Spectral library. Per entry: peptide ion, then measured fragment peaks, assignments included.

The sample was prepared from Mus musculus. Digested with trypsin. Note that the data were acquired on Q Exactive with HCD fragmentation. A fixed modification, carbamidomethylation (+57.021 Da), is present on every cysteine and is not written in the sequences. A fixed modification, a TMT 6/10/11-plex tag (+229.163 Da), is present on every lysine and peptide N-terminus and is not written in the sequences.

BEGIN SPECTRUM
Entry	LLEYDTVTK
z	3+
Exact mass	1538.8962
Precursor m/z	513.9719
m/z:102.055; int:5; id:imm E
m/z:110.071; int:11
m/z:119.049; int:3
m/z:120.081; int:7
m/z:136.075; int:71; id:imm Y
m/z:155.118; int:4
m/z:171.076; int:3
m/z:173.128; int:14; id:int. TV-CO
m/z:199.071; int:6
m/z:201.123; int:4; id:int. TV
m/z:212.102; int:4
m/z:230.170; int:40; id:cleaved tag
m/z:243.654; int:5
m/z:248.180; int:13
m/z:270.144; int:4
m/z:279.097; int:7; id:int. YD
m/z:315.259; int:9; id:a1
m/z:325.186; int:4
m/z:329.238; int:3
m/z:343.253; int:26; id:b1
m/z:376.275; int:39; id:y1
m/z:377.238; int:6
m/z:428.343; int:4; id:a2
m/z:433.296; int:3
m/z:456.337; int:29; id:b2
m/z:476.319; int:3
m/z:477.322; int:100; id:y2
m/z:487.307; int:3
m/z:556.364; int:10
m/z:557.375; int:9
m/z:576.391; int:13; id:y3
m/z:585.335; int:5
m/z:585.379; int:59; id:b3
m/z:656.436; int:5
m/z:677.438; int:4; id:y4
m/z:720.448; int:4; id:a4
m/z:748.442; int:12; id:b4
m/z:863.469; int:38; id:b5
m/z:946.506; int:15; id:b6-H2O
m/z:964.517; int:5; id:b6
END SPECTRUM
P(correct): 0.99

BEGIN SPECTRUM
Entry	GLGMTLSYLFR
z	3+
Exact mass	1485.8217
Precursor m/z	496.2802
m/z:104.053; int:31; id:imm M
m/z:110.071; int:21
m/z:120.081; int:56; id:imm F
m/z:136.075; int:48; id:imm Y
m/z:158.092; int:13; id:y1-NH3
m/z:171.112; int:12; id:int. LG
m/z:175.119; int:52; id:y1
m/z:187.144; int:18
m/z:190.097; int:14
m/z:200.139; int:12
m/z:223.107; int:35; id:int. SY-CO
m/z:230.170; int:39; id:cleaved tag
m/z:233.164; int:9
m/z:248.180; int:17
m/z:249.159; int:8
m/z:251.102; int:24; id:int. SY
m/z:285.155; int:32
m/z:287.191; int:15; id:b1
m/z:305.160; int:28; id:y2-NH3
m/z:322.187; int:22; id:y2
m/z:364.186; int:9; id:int. LSY
m/z:372.280; int:13; id:a2
m/z:376.275; int:43
m/z:400.275; int:25; id:b2
m/z:418.244; int:8; id:y3-NH3
m/z:435.270; int:33; id:y3
m/z:457.296; int:100; id:b3
m/z:489.359; int:13
m/z:523.343; int:42
m/z:560.342; int:31; id:a4
m/z:588.336; int:65; id:b4
m/z:594.380; int:53
m/z:598.333; int:29; id:y4
m/z:641.417; int:13
m/z:645.354; int:11
m/z:661.387; int:20; id:a5
m/z:671.373; int:36; id:b5-H2O
m/z:685.365; int:79; id:y5
m/z:689.384; int:39; id:b5
m/z:798.449; int:15; id:y6
END SPECTRUM
P(correct): 0.99

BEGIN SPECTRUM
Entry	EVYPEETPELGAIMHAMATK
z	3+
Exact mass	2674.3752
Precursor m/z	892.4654
m/z:102.055; int:11; id:imm E
m/z:110.071; int:100; id:imm H
m/z:136.075; int:12; id:imm Y
m/z:159.091; int:11
m/z:175.118; int:12
m/z:181.108; int:11; id:int. HA-CO
m/z:199.107; int:26; id:int. TP
m/z:209.103; int:27; id:int. HA
m/z:227.102; int:65; id:int. PE
m/z:230.170; int:74; id:cleaved tag
m/z:242.149; int:9; id:int. LGA
m/z:248.180; int:14
m/z:269.106; int:22; id:int. MH
m/z:328.149; int:9; id:int. ETP
m/z:331.217; int:12; id:a1
m/z:340.143; int:16; id:int. MHA
m/z:340.185; int:17; id:int. PEL
m/z:356.144; int:16; id:int. PEE
m/z:359.212; int:46; id:b1
m/z:376.275; int:42; id:y1
m/z:397.207; int:13; id:int. PELG
m/z:430.285; int:21; id:a2
m/z:444.251; int:18; id:y6++
m/z:457.191; int:10; id:int. PEET
m/z:458.280; int:54; id:b2
m/z:468.244; int:13; id:int. PELGA
m/z:477.322; int:38; id:y2
m/z:548.359; int:46; id:y3
m/z:593.348; int:13; id:a3
m/z:621.343; int:93; id:b3
m/z:679.399; int:66; id:y4
m/z:750.436; int:77; id:y5
m/z:847.437; int:24; id:b5
m/z:860.500; int:25
m/z:887.494; int:36; id:y6
m/z:976.480; int:37; id:b6
m/z:1018.534; int:23; id:y7
m/z:1059.516; int:17; id:b7-H2O
m/z:1077.527; int:56; id:b7
m/z:1303.622; int:11; id:b9
END SPECTRUM
P(correct): 0.99